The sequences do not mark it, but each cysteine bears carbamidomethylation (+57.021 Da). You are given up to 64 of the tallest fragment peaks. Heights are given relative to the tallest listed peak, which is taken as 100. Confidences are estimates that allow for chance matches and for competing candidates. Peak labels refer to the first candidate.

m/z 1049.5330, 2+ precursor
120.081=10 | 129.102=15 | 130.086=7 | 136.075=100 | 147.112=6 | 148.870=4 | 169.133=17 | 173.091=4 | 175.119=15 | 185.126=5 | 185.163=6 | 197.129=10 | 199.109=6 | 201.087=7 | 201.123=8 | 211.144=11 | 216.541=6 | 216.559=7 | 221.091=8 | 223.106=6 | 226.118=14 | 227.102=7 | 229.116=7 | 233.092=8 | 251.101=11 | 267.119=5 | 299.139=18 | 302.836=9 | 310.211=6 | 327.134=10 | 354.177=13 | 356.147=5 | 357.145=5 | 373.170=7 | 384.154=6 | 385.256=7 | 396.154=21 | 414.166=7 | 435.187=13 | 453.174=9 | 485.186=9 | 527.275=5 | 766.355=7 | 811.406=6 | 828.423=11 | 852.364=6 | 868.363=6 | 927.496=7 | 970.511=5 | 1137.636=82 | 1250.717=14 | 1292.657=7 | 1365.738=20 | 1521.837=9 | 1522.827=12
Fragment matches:
ion	m/z
immonium Y	136.08
y1	175.12
DI-CO internal	201.12
IP internal	211.14
YG internal	221.09
a2	223.11
DI internal	229.12
b2-H2O	233.09
b2	251.10
YY-CO internal	299.14
PLV internal	310.21
YY internal	327.13
YYG internal	384.15
y3	385.26
b3-H2O	396.15
b3	414.17
YGVD internal	435.19
y7-NH3	811.41
y7	828.42
y8	927.50
y10	1137.64
y11	1250.72
y12	1365.74
y14	1521.84
y14 13C	1522.83
Candidates:
1) YSYYGVDIPLVNNQSPIR | almost certain
Modifications: none | Precursor mass error: -0.8 ppm | Share of listed intensity explained: 65% | Cleavages seen: 10 of 17 | Protein: Penicillin-binding protein (ampH, B4F2N4) | Location: 141-158

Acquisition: Species in the dataset: Candida albicans and Proteus mirabilis HI4320. The sample: strain: HI4320; medium: KBM cell culture medium; treatment: none (unconditioned medium); time: 5 h. Enzymatic digestion was performed using trypsin. The spectra were recorded on Q Exactive HF.